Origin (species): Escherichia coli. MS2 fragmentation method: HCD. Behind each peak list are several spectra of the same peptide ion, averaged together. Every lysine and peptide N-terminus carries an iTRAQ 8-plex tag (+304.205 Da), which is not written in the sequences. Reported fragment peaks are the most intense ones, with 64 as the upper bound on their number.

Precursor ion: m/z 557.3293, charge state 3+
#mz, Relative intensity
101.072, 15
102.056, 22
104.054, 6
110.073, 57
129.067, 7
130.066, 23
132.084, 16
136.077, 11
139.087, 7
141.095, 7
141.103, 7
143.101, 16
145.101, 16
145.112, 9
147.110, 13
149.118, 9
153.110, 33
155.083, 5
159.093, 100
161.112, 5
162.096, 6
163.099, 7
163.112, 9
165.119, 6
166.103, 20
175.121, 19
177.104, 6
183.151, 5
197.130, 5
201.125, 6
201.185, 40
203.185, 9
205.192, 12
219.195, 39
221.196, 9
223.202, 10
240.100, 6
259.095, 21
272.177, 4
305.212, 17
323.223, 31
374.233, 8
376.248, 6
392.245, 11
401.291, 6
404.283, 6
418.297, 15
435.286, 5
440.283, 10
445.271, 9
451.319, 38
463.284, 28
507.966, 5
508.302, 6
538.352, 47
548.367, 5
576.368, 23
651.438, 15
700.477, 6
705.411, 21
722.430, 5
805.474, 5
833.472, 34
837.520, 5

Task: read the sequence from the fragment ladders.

The precursor at m/z 557.3293 with charge 3+ has a neutral mass of 1668.966 Da.

y fragments, read from the C-terminus, starting with one water and one proton (19.018):
y1 451.319: +432.301 = K(+304.21)
y2 538.352: +87.033 = S
y3 651.438: +113.086 = L/I
y4 837.520: +186.082 = W
How far from the last y ion to MH+? 832.45 = residues left unassigned

With a proton (1.007) as the starting point, the b ladder from the N-terminus reads:
b1 392.245: +391.238 = S with the terminal +304.21
b2 463.284: +71.039 = A
b3 576.368: +113.084 = L/I
b4 705.411: +129.043 = E
b5 833.472: +128.061 = Q

The matching sequence is SALEQWLSK, which has a calculated mass of 1668.966 Da. These steps cannot tell L from I.

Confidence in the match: 99%
Peak identities: 101.072 -> immonium Q, 102.056 -> immonium E, 159.093 -> immonium W, 305.212 -> tag ion, 392.245 -> b1, 435.286 -> a2, 445.271 -> b2-H2O, 451.319 -> y1, 463.284 -> b2, 538.352 -> y2, 576.368 -> b3, 651.438 -> y3, 705.411 -> b4, 805.474 -> a5, 833.472 -> b5, 837.520 -> y4